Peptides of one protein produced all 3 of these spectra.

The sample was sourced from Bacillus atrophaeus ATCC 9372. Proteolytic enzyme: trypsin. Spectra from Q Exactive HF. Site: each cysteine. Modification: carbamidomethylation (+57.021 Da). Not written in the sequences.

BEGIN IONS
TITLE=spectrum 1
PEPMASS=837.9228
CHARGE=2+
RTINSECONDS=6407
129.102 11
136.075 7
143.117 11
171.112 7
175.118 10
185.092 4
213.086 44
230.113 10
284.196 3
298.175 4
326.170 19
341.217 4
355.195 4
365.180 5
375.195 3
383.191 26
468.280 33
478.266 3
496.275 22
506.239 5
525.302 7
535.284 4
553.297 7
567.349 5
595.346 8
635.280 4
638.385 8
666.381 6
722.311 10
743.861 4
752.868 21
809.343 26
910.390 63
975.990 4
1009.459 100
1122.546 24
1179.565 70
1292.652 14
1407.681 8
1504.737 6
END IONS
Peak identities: y1 175.118, y3 375.195, y4 506.239, y5 635.280, y6 722.311, y7 809.343, y8 910.390, y9 1009.459, y10 1122.546, y11 1179.565, y12 1292.652, y13 1407.681, y14 1504.737, y14^2+ 752.868, b2 171.112, b4 383.191, b5 496.275, b6 553.297, b7 666.381, y14-H2O^2+ 743.861, b4-H2O 365.180, b5-H2O 478.266, b6-H2O 535.284, a2 143.117, a4 355.195, a5 468.280, a6 525.302, a7 638.385, int PD-CO 185.092, int PD 213.086, int LGI 284.196, int LPD 326.170, int PDLGIV 595.346
Sequences that fit:
1) GLPDLGIVTSSEMAER (confidence 0.99)

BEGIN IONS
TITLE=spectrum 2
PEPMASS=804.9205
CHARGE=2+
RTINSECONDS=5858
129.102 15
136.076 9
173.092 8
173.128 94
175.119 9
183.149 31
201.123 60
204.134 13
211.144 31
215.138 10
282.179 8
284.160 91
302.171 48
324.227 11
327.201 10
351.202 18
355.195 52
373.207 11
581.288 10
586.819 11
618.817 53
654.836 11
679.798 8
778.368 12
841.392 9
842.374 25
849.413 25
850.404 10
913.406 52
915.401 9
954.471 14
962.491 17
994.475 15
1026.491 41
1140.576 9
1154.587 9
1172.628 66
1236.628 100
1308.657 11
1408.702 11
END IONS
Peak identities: y2 204.134, y3 351.202, y5 581.288, y7 842.374, y8 913.406, y9 1026.491, y11 1236.628, y11^2+ 618.817, y13 1408.702, b2 201.123, b3 302.171, b4 373.207, y1-H2O 129.102, y7-CH4SO 778.368, y8-CH4SO 849.413, y9-CH4SO 962.491, y11-CH4SO 1172.628, y11-CH4SO^2+ 586.819, b3-H2O 284.160, b4-H2O 355.195, a2 173.128, int TA 173.092, int PL-CO 183.149, int PL 211.144, int IT 215.138, int APL 282.179, int PLL 324.227
Sequences that fit:
1) SITAPLLANM[+15.9949]TEFGK (confidence 0.99)

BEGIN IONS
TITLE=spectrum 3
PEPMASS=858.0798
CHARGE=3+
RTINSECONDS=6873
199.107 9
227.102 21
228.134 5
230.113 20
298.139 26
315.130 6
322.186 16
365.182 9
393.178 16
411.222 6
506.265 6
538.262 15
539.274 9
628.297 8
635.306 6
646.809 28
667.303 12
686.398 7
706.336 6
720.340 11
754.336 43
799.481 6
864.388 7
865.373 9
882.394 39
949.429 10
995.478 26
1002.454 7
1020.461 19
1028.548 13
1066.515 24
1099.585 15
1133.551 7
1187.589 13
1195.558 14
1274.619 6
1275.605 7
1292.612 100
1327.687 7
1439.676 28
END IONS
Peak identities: y2 322.186, y4 538.262, y5 667.303, y6 754.336, y7 882.394, y8 995.478, y9 1066.515, y10 1195.558, y11 1292.612, y11^2+ 646.809, y12 1439.676, y12^2+ 720.340, b3 230.113, b4 393.178, b5 506.265, b6 635.306, b7 706.336, b10 949.429, b11 1020.461, b12 1133.551, y7-H2O 864.388, y7-NH3 865.373, b11-H2O 1002.454, a4 365.182, int PE-CO 199.107, int PE 227.102, int PEA 298.139, int AGAD 315.130, int PEAL 411.222
Sequences that fit:
1) SAAYIEAGADAIFPEALQSESEFR (confidence 0.99)

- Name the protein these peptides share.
  Methylisocitrate lyase (BATR1942_10365, A0ABM5LYM6).

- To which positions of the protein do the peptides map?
  GLPDLGIVTSSEMAER (62-77), SAAYIEAGADAIFPEALQSESEFR (178-201), SITAPLLANMTEFGK (206-220).

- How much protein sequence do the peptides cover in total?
  Coverage 18% (55/301 residues).